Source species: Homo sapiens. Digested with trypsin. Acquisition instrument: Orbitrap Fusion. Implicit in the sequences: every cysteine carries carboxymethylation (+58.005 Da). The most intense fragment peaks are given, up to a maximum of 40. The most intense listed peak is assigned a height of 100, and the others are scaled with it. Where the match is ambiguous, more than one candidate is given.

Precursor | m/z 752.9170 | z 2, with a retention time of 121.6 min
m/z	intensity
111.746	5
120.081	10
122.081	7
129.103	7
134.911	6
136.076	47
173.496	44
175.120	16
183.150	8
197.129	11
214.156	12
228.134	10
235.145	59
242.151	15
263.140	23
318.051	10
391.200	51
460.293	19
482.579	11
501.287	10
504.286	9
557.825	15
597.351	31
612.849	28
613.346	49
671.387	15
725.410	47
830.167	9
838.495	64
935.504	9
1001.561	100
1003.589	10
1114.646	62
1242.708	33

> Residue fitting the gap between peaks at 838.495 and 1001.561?
The gap amounts to 163.066; the matching residue is tyrosine (Y) at residue mass 163.063.

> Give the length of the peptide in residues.
12 residues long.

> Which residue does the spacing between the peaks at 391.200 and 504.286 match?
The spacing of 113.086 matches leucine or isoleucine (L/I), whose residue mass is 113.084.

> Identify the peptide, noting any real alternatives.
YVQLYLQHLTAR [99%]

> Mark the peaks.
{"136.08": "imm Y", "175.12": "y1", "214.16": "internal QL-CO", "228.13": "internal VQ", "235.15": "a2", "242.15": "internal QL", "263.14": "b2", "391.20": "b3", "460.29": "y4", "501.29": "y8(2+)", "504.29": "b4", "557.83": "y9(2+)", "597.35": "y5", "612.85": "y10-H2O(2+)", "613.35": "y10-NH3(2+)", "671.39": "y11(2+)", "725.41": "y6", "838.50": "y7", "1001.56": "y8", "1114.65": "y9", "1242.71": "y10"}

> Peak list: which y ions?
y1, y4, y5, y6, y7, y8, y9, y10 and y11.

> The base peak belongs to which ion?
Peak m/z 1001.561 -> y8: the last 8 residues (YLQHLTAR), charge 1+.